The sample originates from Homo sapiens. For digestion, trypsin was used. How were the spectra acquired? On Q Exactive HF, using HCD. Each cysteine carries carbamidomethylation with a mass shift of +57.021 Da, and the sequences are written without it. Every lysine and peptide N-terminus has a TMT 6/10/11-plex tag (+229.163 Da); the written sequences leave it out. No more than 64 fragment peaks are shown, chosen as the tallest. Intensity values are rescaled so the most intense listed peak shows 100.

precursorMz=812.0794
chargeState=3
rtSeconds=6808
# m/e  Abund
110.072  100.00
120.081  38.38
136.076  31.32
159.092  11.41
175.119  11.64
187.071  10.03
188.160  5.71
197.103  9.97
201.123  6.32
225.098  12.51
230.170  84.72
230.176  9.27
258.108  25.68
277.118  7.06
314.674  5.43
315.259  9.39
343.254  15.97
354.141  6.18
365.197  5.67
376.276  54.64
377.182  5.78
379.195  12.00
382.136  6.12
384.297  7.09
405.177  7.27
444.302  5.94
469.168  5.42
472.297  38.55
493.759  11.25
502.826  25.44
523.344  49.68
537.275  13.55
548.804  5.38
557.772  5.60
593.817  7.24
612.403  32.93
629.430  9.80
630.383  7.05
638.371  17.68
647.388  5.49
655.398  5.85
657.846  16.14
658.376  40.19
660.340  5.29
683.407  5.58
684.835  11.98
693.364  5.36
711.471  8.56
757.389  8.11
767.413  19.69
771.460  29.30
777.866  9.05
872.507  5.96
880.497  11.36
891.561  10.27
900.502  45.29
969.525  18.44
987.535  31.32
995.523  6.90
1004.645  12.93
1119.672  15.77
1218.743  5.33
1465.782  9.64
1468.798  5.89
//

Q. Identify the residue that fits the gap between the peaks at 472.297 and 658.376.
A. Between the peaks lies a gap of 186.079, matching tryptophan (W), for which the residue mass is 186.079.

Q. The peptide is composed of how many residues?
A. It has 16 residues.

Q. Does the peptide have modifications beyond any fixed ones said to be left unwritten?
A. Yes, the peptide is modified: deamidation on Q8.

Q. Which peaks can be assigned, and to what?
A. 376.276 y1; 523.344 y2; 638.371 y3; 767.413 y4; 880.497 y5; 995.523 y6; 343.254 b1; 472.297 b2; 658.376 b3; 771.460 b4; 900.502 b5; 987.535 b6; 684.835 b9++; 777.866 b11++; 969.525 b6-H2O; 315.259 a1; 444.302 a2; 630.383 a3; 872.507 a5; 187.071 int. DA; 197.103 int. SH-CO; 225.098 int. SH; 354.141 int. ESH; 382.136 int. HQ(deam)D; 469.168 int. SHQ(deam)D; 110.072 H immonium; 120.081 F immonium; 159.092 W immonium; 230.170 cleaved tag

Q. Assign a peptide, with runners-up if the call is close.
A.
1. IEWLESHQ(deam)DADIEDFK (very likely, 95%)

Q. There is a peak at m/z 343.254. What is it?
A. What appears at m/z 343.254 is b1, namely the first residue (I), charge 1+.

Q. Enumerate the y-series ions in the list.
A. y1, y2, y3, y4, y5 and y6.